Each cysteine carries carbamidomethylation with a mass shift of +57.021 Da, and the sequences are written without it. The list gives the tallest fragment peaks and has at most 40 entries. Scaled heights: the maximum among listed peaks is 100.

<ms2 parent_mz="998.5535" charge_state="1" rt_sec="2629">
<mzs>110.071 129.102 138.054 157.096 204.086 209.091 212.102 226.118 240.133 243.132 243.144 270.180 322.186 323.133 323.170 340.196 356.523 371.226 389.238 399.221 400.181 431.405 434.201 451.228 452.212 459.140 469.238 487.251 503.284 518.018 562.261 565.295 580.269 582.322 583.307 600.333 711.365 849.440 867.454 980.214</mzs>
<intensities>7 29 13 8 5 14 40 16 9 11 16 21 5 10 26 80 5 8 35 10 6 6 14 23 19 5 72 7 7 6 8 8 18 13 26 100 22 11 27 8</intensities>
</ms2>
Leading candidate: GVIEPNKEL
Estimated probability: 99%
Modified residues: none | Formula: C44H75N11O15 | Mass error: +1.8 ppm | Share of listed intensity explained: 62% | Cleavages seen: 6 of 8 | Measured neutral mass: 997.546 Da | Stretches of unproven order: G1-V2, K7-E8
Fragment annotation: a2 = 129.102, b2 = 157.096, y2-H2O = 243.132, b3 = 270.180, PNK internal = 340.196, y3-H2O = 371.226, y3 = 389.238, b4 = 399.221, EPNK internal = 469.238, y4 = 503.284, y5-H2O = 582.322, y5-NH3 = 583.307, y5 = 600.333, y6-H2O = 711.365, b8-H2O = 849.440, b8 = 867.454

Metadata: Recorded for this sample: organism: Homo sapiens infected with Mycobacterium bovis BCG; strain: THP-1; material: macrophage-like cells (PMA-differentiated); treatment: infection with BCG-GFP; extract: HLA class I-bound peptides (W6/32 immunoprecipitation); fraction: pooled even HPLC fractions. Protease digestion: not performed. The instrument used was Orbitrap Fusion Lumos.